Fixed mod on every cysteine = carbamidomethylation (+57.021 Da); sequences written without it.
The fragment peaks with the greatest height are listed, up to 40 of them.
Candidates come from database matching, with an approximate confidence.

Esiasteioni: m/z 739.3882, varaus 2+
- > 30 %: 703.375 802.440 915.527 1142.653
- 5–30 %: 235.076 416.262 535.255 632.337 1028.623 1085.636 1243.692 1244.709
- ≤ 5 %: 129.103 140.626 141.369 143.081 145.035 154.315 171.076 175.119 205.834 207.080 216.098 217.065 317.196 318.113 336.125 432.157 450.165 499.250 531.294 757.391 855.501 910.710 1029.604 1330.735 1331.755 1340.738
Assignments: 175.119 = y1, 317.196 = y3, 416.262 = y4, 531.294 = y5, 632.337 = y6, 703.375 = y7, 802.440 = y8, 915.527 = y9, 1028.623 = y10, 1085.636 = y11, 1142.653 = y12, 1243.692 = y13, 1330.735 = y14, 235.076 = b2, 336.125 = b3, 450.165 = b5, 171.076 = b2-64, 217.065 = b2-18, 318.113 = b3-18, 432.157 = b5-18, 499.250 = b6-64, 757.391 = b8-18, 207.080 = a2, 143.081 = int(AA), 216.098 = int(TGG)
First choice: M(ox)STGGILVATDVAAR
Confidence: secure, 99%
Next best: n/a
Formula: C61H108N18O22S
Calculated mass: 1476.7606 Da
Intensity explained: 89%
Backbone bonds with an ion: 13 of 14
Precursor neutral mass: 1476.762 Da

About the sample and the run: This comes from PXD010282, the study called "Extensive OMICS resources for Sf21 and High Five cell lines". The study covers Spodoptera frugiperda and Trichoplusia ni. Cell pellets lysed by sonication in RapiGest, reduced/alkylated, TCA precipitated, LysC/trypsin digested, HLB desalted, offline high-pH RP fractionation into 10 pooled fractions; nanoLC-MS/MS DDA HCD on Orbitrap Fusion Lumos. Recorded for this sample: strain: High Five; material: cells; extract: tryptic peptides, high pH reversed-phase prefractionated; method: MaxQuant Andromeda peak list, HCD FTMS. The digestion used trypsin. Fragment peaks have been charge-reduced to 1+ wherever their charge could be determined.